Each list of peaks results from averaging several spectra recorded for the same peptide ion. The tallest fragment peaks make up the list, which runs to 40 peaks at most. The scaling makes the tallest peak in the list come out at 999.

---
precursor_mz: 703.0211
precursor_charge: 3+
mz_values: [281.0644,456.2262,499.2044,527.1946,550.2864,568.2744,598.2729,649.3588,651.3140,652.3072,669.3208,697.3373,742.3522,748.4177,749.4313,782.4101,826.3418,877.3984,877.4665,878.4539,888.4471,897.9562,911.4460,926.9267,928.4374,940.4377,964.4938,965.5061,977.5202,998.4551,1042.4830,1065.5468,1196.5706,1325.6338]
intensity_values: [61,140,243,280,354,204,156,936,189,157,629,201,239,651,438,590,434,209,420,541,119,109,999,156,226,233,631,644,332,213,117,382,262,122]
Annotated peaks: 550.2864 = y4, 649.3588 = y5 +V, 748.4177 = y6 +V, 877.4665 = y7 +E, 964.4938 = y8 +S, 1065.5468 = y9 +T, 1196.5706 = y10 +M, 1325.6338 = y11 +E, 940.4377 = y16++, 568.2744 = b5, 669.3208 = b6 +T, 782.4101 = b7 +L, 911.4460 = b8 +E, 456.2262 = b8++, 1042.4830 = b9 +M, 651.3140 = b6-H2O, 697.3373 = parent-NH3+++, 652.3072 = b6-H2O M+1, 749.4313 = y6 M+1, 965.5061 = y8 M+1
Sequence: RAPDQTLEMTSEVVDFLR
Posterior probability: 99%
PTMs: none
Chemical formula: C90H147N25O31S
Calculated monoisotopic mass: 2106.0416 Da
Share of listed intensity explained: 71%
Order not fixed by the main ion series: R1-A2, P3-Q5, D15-R18

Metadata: Sample from Zea mays. Frag. method: CID.